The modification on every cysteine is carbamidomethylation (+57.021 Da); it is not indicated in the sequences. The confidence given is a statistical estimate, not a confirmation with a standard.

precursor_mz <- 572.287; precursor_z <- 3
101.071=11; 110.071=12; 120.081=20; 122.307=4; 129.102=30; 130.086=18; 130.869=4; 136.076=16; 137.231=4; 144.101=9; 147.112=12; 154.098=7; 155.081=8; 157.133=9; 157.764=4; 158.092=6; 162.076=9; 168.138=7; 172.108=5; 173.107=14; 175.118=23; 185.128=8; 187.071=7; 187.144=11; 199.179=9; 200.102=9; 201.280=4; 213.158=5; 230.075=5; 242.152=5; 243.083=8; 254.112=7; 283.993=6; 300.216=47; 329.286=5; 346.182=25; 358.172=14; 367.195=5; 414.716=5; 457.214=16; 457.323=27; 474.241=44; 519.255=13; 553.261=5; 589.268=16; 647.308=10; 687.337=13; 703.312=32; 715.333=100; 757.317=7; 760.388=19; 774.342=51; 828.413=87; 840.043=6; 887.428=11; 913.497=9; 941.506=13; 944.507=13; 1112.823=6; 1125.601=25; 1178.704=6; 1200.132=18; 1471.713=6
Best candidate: SNERVEIIANDQGNR
Conf.: high, 99%
Mods: none
Chemical formula: C68H115N25O27
Calculated mass: 1713.8394 Da
Intensity explained: 51%
Cleavages seen: 8 of 14
Order not fixed by the main ion series: S1-E6, G13-N14
Explained peaks:
101.071=11 "imm(Q)"; 110.071=12 "unassigned"; 120.081=20 "unassigned"; 122.307=4 "unassigned"; 129.102=30 "unassigned"; 130.086=18 "unassigned"; 130.869=4 "unassigned"; 136.076=16 "unassigned"; 137.231=4 "unassigned"; 144.101=9 "unassigned"; 147.112=12 "unassigned"; 154.098=7 "unassigned"; 155.081=8 "unassigned"; 157.133=9 "int IA-CO"; 157.764=4 "unassigned"; 158.092=6 "y1-NH3+"; 162.076=9 "unassigned"; 168.138=7 "unassigned"; 172.108=5 "unassigned"; 173.107=14 "unassigned"; 175.118=23 "y1+"; 185.128=8 "int IA"; 187.071=7 "unassigned"; 187.144=11 "unassigned"; 199.179=9 "unassigned"; 200.102=9 "unassigned"; 201.280=4 "unassigned"; 213.158=5 "unassigned"; 230.075=5 "int ND"; 242.152=5 "unassigned"; 243.083=8 "unassigned"; 254.112=7 "unassigned"; 283.993=6 "unassigned"; 300.216=47 "unassigned"; 329.286=5 "unassigned"; 346.182=25 "y3+"; 358.172=14 "b6++"; 367.195=5 "unassigned"; 414.716=5 "b7++"; 457.214=16 "y4-NH3+"; 457.323=27 "unassigned"; 474.241=44 "y4+"; 519.255=13 "unassigned"; 553.261=5 "unassigned"; 589.268=16 "y5+"; 647.308=10 "unassigned"; 687.337=13 "a6+"; 703.312=32 "y6+"; 715.333=100 "b6+"; 757.317=7 "y7-NH3+"; 760.388=19 "unassigned"; 774.342=51 "y7+"; 828.413=87 "b7+"; 840.043=6 "unassigned"; 887.428=11 "y8+"; 913.497=9 "unassigned"; 941.506=13 "b8+"; 944.507=13 "unassigned"; 1112.823=6 "unassigned"; 1125.601=25 "unassigned"; 1178.704=6 "unassigned"; 1200.132=18 "unassigned"; 1471.713=6 "unassigned"

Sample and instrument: Species of origin: Saccharomycopsis capsularis. Sample conditions: strain: CBS5638; material: cells; treatment: sporulation; time: 24 days; medium: YM agar. Cleaved with trypsin. Note that the instrument was Q Exactive. The peak lists were processed by MaxQuant, which moves fragments of known charge to their 1+ m/z.